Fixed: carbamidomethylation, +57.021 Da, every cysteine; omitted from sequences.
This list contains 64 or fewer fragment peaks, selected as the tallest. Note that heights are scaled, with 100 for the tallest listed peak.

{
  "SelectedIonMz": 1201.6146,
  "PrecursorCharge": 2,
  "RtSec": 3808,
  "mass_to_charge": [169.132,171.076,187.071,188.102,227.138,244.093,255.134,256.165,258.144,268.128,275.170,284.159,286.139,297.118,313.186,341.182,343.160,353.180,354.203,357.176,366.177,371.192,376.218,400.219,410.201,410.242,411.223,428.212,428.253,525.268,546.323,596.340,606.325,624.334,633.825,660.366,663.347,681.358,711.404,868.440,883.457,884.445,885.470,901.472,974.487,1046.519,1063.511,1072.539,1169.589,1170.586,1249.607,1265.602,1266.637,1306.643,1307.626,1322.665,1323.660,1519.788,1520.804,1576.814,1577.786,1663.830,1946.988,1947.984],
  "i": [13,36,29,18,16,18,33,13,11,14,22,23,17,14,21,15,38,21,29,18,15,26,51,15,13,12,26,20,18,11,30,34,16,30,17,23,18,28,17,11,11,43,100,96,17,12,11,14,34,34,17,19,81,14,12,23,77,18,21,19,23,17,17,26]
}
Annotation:
275.170: y3 +GAK
376.218: y4 +T
546.323: y6 +GL
660.366: y7 +N
901.472: y10 +P[+15.9949]GA
1072.539: y12 +GN
1169.589: y13 +P
1266.637: y14 +P
633.825: y14^2
1323.660: y15 +G
1519.788: y17 +PV
1576.814: y18 +G
1663.830: y19 +S
1946.988: y22 +P[+15.9949]GL
187.071: b2 +GE
286.139: b3 +V
343.160: b4 +G
883.457: b10
884.445: y10-17
1249.607: y14-17
1306.643: y15-17
268.128: b3-18
258.144: a3
171.076: P[+15.9949]G internal
227.138: LP[+15.9949] internal
284.159: GLP[+15.9949] internal
341.182: GLP[+15.9949]G internal
366.177: PPGN internal
371.192: P[+15.9949]GLS internal
428.212: P[+15.9949]GLSG internal
525.268: P[+15.9949]GLSGP internal
1170.586: y13+i
1520.804: y17+i
1947.984: y22+i
Shortlist:
1. GEVGLP[+15.9949]GLSGPVGPPGNP[+15.9949]GANGLTGAK (likely)
2. GEVGLP[+15.9949]GLSGPVGPP[+15.9949]GNPGANGLTGAK (unlikely)

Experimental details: The biological material was derived from Homo sapiens. Proteins were digested with trypsin. The instrument was LTQ Orbitrap Velos, and the fragmentation method was HCD.